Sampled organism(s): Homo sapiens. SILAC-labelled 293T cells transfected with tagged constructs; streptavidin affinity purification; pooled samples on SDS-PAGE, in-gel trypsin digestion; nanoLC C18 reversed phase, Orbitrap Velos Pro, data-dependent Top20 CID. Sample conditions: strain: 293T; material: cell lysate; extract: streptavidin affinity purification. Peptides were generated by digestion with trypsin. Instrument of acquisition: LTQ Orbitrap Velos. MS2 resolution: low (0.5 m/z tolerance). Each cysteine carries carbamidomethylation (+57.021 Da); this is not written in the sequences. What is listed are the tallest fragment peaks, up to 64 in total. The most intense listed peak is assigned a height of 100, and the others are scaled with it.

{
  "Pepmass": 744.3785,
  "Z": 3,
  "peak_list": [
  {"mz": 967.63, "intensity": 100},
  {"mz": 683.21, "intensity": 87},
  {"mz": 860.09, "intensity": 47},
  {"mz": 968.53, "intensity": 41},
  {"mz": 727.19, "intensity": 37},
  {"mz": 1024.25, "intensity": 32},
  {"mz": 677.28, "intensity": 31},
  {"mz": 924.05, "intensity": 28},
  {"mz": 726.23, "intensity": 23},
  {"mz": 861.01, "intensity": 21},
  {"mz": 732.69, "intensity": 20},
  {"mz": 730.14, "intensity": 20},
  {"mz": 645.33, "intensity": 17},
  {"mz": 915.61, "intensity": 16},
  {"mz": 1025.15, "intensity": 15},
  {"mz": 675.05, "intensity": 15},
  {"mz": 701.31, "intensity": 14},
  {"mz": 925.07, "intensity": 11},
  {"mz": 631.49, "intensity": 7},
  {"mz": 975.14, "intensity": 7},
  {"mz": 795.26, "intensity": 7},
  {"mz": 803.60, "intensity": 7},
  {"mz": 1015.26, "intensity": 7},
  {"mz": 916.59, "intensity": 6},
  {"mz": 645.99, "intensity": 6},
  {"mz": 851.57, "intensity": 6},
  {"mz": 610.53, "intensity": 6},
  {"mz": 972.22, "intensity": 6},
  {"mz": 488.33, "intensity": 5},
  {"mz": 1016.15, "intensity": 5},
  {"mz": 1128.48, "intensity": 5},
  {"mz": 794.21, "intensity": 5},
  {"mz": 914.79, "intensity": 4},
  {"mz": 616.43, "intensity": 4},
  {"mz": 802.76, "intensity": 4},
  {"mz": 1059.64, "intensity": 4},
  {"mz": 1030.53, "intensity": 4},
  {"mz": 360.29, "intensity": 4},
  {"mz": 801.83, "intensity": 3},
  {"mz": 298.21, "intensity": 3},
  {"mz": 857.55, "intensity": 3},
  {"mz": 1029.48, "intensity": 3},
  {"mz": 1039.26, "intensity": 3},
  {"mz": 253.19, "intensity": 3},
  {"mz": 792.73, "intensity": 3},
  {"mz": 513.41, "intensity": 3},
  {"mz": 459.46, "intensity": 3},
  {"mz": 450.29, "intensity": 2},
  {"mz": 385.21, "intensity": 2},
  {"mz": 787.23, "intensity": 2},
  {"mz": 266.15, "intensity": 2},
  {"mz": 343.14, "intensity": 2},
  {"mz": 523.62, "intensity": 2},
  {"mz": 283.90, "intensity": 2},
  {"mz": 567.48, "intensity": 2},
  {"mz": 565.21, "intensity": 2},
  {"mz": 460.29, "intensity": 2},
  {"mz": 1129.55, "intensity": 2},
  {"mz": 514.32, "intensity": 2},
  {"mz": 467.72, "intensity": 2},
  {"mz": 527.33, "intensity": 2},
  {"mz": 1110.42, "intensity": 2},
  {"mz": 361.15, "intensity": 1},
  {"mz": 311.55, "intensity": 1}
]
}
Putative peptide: LALSQNQQSSGAAGPTGK[Label:13C(6)15N(2)]NEEK[Label:13C(6)15N(2)] - confident
Chemical formula: C78[13C]12H151N25[15N]4O36
Share of listed intensity explained: 50%
Cleavages seen: 8 of 21
Species: Homo sapiens
Observed mass: 2230.114 Da
Order taken from the database: N6-Q8, S10-A13, G14-K22
Peak identities: 266.15 [y2-H2O]; 298.21 [b3]; 385.21 [b4]; 488.33 [y9++]; 513.41 [b5]; 631.49 [y13++]; 645.33 [y5-H2O or y19+++]; 675.05 [y14++]; 683.21 [y20+++]; 730.14 [y15-H2O++]; 860.09 [y17++]; 924.05 [y18++]; 967.63 [y19++]; 1024.25 [y20++]; 1059.64 [y21++]